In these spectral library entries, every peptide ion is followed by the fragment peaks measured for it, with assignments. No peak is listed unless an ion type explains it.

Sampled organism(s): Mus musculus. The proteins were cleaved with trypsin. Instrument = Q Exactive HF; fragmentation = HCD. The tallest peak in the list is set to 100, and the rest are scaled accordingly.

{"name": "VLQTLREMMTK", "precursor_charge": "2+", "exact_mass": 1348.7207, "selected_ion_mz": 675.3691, "masses": [101.071, 102.055, 104.053, 129.102, 130.086, 147.113, 185.165, 213.160, 248.160, 379.200, 560.288, 560.784, 569.292, 625.836, 666.368, 840.494, 908.462, 971.532, 1009.517, 1074.585, 1102.576, 1120.559, 1137.578, 1203.633], "heights": [30, 17, 29, 91, 61, 100, 67, 24, 48, 12, 11, 13, 38, 49, 18, 15, 15, 29, 47, 18, 55, 19, 58, 25], "assignment": ["immonium Q", "immonium E", "immonium M", "y1-H2O+", "y1-NH3+", "y1+", "a2+", "b2+", "y2+", "y3+", "y9-H2O++", "y9-NH3++", "y9++", "y10++", "prec-H2O++", "b7+", "y7+", "b8+", "y8+", "a9+", "b9+", "y9-NH3+", "y9+", "b10+"]}
Certainty: 99%